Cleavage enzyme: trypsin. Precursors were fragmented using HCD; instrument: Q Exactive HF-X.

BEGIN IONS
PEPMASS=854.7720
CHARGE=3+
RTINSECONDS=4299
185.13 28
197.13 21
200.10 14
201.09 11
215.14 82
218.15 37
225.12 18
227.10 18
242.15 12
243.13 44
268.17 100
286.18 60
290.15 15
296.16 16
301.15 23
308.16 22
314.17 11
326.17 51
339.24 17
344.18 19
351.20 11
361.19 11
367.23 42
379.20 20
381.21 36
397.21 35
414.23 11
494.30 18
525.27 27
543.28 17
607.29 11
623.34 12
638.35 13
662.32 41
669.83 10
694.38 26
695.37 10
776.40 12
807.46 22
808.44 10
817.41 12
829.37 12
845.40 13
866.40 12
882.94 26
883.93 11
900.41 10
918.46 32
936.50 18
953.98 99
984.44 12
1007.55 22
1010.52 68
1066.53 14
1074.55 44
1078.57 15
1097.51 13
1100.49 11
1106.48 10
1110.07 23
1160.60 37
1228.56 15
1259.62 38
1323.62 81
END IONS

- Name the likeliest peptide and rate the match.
  ELTAQIAAGRAEGSEAAELAEIYAK (confidence 99%)

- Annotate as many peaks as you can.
  185.13  IA internal
200.10  AQ internal
201.09  AE internal
215.14  a2
218.15  y2
225.12  b2-H2O
242.15  QI internal
243.13  b2
268.17  LTA-H2O internal
286.18  LTA internal
296.16  AEL-H2O internal
301.15  TAQ internal
314.17  AEL internal
326.17  b3-H2O
344.18  b3
381.21  y3
397.21  b4-H2O
414.23  LTAQ internal
494.30  y4
525.27  b5-H2O
543.28  b5
623.34  y5
638.35  b6-H2O
669.83  b14-NH3^2
694.38  y6
807.46  y7
882.94  y17^2
918.46  y18^2
936.50  y8
953.98  y19^2
1007.55  y9
1010.52  y20^2
1074.55  y21^2
1078.57  y10
1110.07  y22^2
1160.60  y23^2

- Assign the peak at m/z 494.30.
  m/z 494.30 = y4; the last 4 residues (IYAK), charge 1+.